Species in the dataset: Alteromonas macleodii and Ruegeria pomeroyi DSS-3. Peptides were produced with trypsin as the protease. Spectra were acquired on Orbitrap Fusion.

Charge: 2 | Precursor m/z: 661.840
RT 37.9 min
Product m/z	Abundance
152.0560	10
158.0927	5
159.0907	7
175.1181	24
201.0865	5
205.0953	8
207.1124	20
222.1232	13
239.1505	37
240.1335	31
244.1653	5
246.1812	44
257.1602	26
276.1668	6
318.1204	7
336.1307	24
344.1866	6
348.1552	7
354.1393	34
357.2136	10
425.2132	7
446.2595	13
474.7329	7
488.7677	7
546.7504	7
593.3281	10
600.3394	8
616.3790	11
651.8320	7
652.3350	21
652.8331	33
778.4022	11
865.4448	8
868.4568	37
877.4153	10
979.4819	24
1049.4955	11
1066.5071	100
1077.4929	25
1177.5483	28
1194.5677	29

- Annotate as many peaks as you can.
  201.0865 = AE internal, 239.1505 = b2-H2O, 240.1335 = b2-NH3, 246.1812 = y2, 257.1602 = b2, 344.1866 = b3, 348.1552 = FAE internal, 357.2136 = y3-H2O, 446.2595 = y4, 474.7329 = b10 2+, 593.3281 = y5, 652.8331 = precursor-H2O 2+, 778.4022 = y7, 865.4448 = y8, 877.4153 = b9, 979.4819 = y10, 1049.4955 = y11-NH3, 1066.5071 = y11, 1077.4929 = b11, 1177.5483 = y12-NH3, 1194.5677 = y12

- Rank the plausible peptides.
  KQSGGSGQFAEVK [0.99]